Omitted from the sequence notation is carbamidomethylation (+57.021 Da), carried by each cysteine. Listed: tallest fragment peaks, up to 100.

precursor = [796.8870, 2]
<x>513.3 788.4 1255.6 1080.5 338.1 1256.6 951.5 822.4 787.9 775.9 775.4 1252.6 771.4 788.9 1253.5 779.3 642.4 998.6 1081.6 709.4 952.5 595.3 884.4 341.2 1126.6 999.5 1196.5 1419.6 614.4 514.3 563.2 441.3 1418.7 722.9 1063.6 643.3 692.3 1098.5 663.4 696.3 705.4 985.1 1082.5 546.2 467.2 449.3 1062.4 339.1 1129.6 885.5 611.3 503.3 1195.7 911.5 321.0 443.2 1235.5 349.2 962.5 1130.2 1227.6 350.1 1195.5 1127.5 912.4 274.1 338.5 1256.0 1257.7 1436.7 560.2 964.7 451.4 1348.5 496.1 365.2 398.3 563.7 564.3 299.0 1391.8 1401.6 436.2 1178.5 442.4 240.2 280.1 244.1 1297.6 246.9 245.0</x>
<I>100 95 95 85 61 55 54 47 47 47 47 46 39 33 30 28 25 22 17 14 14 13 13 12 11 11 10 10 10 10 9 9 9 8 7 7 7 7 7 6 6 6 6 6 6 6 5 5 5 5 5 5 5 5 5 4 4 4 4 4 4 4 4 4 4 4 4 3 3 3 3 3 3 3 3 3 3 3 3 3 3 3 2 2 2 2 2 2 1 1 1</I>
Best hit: IARGDEELNQEYR - high, 99%
Modified residues: none
Precursor error: +0.3 ppm
Cleavages seen: 10 of 12
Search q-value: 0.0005
Order taken from the database: I1-R3
Peak identities:
338.1 → y2
341.2 → b3
398.3 → b4
449.3 → y3-H2O
467.2 → y3
513.3 → b5
514.3 → b5 M+1
595.3 → y4
614.4 → a6
642.4 → b6
643.3 → b6 M+1
692.3 → y5-NH3
709.4 → y5
771.4 → b7
787.9 → parent-H2O^2+
822.4 → y6
884.4 → b8
885.5 → b8 M+1
951.5 → y7
952.5 → y7 M+1
998.6 → b9
999.5 → b9 M+1
1080.5 → y8
1081.6 → y8 M+1
1098.5 → a10
1126.6 → b10
1127.5 → b10 M+1
1178.5 → y9-NH3
1195.5 → y9
1227.6 → a11
1235.5 → y10-NH3
1252.6 → y10
1253.5 → y10 M+1
1255.6 → b11
1401.6 → b12-NH3
1418.7 → b12

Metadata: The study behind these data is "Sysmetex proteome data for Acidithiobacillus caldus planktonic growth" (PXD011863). Organism: Acidithiobacillus caldus. Part of a biomining project studying planktonic and mineral-attached (biofilm) cells of acidophilic bacteria during chalcopyrite bioleaching, alone or in combinations and inoculation orders. This dataset holds proteomes of planktonic Acidithiobacillus caldus cells. Experimental condition: material: planktonic cells. Protease for the digest: trypsin. The mass spectrometer was LTQ Orbitrap Elite. Fragment m/z values are accurate only to about 0.5.